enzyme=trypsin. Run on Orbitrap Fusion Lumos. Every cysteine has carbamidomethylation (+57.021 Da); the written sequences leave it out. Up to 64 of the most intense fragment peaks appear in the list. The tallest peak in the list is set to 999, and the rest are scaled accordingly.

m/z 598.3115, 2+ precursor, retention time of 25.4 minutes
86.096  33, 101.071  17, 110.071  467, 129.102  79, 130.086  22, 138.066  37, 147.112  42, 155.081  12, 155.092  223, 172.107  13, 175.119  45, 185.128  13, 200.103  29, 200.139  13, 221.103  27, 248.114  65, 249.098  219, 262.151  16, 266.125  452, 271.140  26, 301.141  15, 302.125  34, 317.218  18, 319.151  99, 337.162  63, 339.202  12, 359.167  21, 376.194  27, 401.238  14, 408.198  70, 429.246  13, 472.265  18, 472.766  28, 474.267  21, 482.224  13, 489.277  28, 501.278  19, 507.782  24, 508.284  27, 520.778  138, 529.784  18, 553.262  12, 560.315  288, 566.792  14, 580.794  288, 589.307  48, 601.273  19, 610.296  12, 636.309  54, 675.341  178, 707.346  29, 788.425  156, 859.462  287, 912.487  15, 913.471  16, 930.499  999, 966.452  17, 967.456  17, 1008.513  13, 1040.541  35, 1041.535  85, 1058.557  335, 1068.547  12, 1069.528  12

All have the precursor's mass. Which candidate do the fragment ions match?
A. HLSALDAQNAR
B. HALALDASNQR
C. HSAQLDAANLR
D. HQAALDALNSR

D, namely HQAALDALNSR. b and y ions matched in the spectrum: 3 for A, 3 for B, 3 for C and 16 for D.

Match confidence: high, 99%
What each peak is:
| m/z | ion |
|---|---|
| 86.096 | imm. L/I |
| 101.071 | imm. Q |
| 110.071 | imm. H |
| 172.107 | int. QA-CO |
| 175.119 | y1 |
| 185.128 | int. AL |
| 200.103 | int. QA |
| 248.114 | b2-H2O |
| 249.098 | b2-NH3 |
| 262.151 | y2 |
| 266.125 | b2 |
| 271.140 | int. QAA |
| 319.151 | b3-H2O |
| 337.162 | b3 |
| 359.167 | y3-NH3 |
| 376.194 | y3 |
| 408.198 | b4 |
| 489.277 | y4 |
| 520.778 | y10-H2O²⁺ |
| 529.784 | y10²⁺ |
| 560.315 | y5 |
| 589.307 | precursor-H2O²⁺ |
| 636.309 | b6 |
| 675.341 | y6 |
| 707.346 | b7 |
| 788.425 | y7 |
| 859.462 | y8 |
| 912.487 | y9-H2O |
| 913.471 | y9-NH3 |
| 930.499 | y9 |
| 1040.541 | y10-H2O |
| 1041.535 | y10-NH3 |
| 1058.557 | y10 |